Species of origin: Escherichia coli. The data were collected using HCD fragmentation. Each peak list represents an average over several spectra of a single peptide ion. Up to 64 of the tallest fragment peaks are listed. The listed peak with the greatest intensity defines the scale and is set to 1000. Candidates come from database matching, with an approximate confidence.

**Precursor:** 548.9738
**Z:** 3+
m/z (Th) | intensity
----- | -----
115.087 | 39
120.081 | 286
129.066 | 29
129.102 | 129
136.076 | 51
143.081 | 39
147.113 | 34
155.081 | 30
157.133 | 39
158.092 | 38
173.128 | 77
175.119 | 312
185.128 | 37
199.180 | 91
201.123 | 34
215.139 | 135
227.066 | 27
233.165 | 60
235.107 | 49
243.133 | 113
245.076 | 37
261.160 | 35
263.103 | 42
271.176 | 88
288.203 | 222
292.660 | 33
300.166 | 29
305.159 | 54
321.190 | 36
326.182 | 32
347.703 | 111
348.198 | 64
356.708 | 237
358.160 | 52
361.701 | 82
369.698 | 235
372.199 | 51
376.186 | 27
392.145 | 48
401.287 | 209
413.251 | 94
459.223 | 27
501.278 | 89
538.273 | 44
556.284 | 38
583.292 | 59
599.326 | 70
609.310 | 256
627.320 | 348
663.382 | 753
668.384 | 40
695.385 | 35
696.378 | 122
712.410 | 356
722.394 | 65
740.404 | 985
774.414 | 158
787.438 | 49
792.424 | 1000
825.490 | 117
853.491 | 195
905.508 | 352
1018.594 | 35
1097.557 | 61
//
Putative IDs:
* AGSRGPTLLEDFILR (99%)
Modified residues: none
Chemical formula: C73H121N21O22
Theoretical neutral mass: 1643.8995 Da
Intensity explained: 78%
Cleavages seen: 11 of 14
From protein: Catalase HPII (katE, P21179)
Organism: Escherichia coli
Residues the ladder does not order: S3-R4, G5-T7
Labelled peaks:
* 792.424 = y6
* 740.404 = b8
* 663.382 = y5
* 712.410 = a8
* 905.508 = y7
* 627.320 = b7
* 175.119 = y1
* 120.081 = imm(F)
* 609.310 = b7-18
* 288.203 = y2
* 401.287 = y3
* 853.491 = b9
* 774.414 = y6-18
* 215.139 = internal TL
* 825.490 = a9
* 243.133 = internal LE
* 271.176 = y2-17
* 361.701 = b8-18^2
* 599.326 = a7
* 722.394 = b8-18
* 1097.557 = b11
* 233.165 = internal FI-28
* 305.159 = b7-18^2
* 358.160 = internal LED
* 372.199 = b4
* 787.438 = y14^2
* 235.107 = internal DF-28
* 392.145 = internal EDF
* 263.103 = internal DF
* 158.092 = y1-17
* 245.076 = internal ED
* 261.160 = internal FI
* 1018.594 = y8
* 155.081 = internal GP
* 129.066 = b2
* 376.186 = internal DFI
* 227.066 = internal ED-18